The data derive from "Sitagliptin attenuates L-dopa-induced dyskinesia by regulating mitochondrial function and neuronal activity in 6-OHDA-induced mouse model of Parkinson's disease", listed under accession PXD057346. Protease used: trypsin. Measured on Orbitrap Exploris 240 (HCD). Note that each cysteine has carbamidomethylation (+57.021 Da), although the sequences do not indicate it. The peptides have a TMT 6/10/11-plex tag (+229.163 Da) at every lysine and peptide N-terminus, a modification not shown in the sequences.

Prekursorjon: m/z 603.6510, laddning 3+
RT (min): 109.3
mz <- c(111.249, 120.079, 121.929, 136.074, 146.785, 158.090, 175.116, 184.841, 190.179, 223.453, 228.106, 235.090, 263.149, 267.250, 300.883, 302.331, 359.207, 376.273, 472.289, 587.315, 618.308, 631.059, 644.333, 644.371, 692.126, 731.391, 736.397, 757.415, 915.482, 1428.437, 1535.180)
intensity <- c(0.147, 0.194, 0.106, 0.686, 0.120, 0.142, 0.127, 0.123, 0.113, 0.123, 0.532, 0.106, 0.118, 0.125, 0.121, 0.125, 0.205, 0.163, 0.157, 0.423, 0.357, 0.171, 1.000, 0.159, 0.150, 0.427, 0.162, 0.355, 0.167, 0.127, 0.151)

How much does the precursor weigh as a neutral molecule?
1807.931 Da, from (m/z − 1.00728) × 3.

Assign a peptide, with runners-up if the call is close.
  EIN(+0.98)GLASYLENLSR (0.99)

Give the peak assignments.
b4 = 644.333, imm Y = 136.074, y6 = 731.391, b3 = 587.315, y5 = 618.308, b5 = 757.415, b1 = 359.207, b7 = 915.482, b2 = 472.289, y1-17 = 158.090, y1 = 175.116

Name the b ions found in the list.
b1, b2, b3, b4, b5 and b7.

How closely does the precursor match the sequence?
The m/z should be 603.6579 in theory, so the error is -11.4 ppm.